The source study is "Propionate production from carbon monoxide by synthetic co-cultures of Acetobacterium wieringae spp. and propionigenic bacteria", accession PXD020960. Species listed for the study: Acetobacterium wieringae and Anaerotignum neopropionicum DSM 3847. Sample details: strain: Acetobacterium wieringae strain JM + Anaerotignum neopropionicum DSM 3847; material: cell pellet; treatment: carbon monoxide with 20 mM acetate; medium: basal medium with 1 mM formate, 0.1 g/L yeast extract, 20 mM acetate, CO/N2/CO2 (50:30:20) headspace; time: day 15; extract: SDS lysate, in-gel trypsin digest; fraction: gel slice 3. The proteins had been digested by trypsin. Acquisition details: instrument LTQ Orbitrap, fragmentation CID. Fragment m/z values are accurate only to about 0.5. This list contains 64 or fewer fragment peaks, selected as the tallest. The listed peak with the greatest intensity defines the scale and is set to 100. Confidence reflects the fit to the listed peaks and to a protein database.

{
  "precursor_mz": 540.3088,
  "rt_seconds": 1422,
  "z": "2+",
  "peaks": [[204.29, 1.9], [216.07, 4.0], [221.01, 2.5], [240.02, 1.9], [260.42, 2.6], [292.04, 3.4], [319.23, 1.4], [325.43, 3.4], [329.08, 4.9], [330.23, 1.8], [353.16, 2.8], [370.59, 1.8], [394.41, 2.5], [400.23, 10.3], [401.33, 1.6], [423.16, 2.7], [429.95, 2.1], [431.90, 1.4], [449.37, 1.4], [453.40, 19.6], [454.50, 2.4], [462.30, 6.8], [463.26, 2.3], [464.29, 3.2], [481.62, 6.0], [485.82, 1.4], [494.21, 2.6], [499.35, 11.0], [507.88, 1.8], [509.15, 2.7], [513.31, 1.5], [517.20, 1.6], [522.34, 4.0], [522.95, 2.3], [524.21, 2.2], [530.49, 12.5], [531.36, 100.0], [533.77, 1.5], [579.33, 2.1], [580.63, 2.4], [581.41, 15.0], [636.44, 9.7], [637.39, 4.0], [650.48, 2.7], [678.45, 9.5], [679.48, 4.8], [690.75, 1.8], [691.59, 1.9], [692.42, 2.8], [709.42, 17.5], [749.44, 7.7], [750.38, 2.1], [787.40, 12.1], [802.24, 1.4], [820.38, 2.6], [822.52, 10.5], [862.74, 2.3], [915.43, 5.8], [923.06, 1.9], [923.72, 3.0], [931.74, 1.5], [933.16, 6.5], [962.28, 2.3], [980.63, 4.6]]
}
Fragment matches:
* 423.16 = y3
* 453.40 = y8-H2O++
* 462.30 = y8++
* 499.35 = b5
* 524.21 = y4
* 531.36 = precursor-H2O++
* 581.41 = y5
* 692.42 = y6-NH3
* 709.42 = y6
* 820.38 = b8
* 822.52 = y7
* 980.63 = y9
Putative peptide: VGTLQGTYIK
ID confidence: 99%
Chemical formula: C49H82N12O15
Precursor mass error: +0.7 ppm
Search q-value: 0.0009
Residues the ladder does not order: I9-K10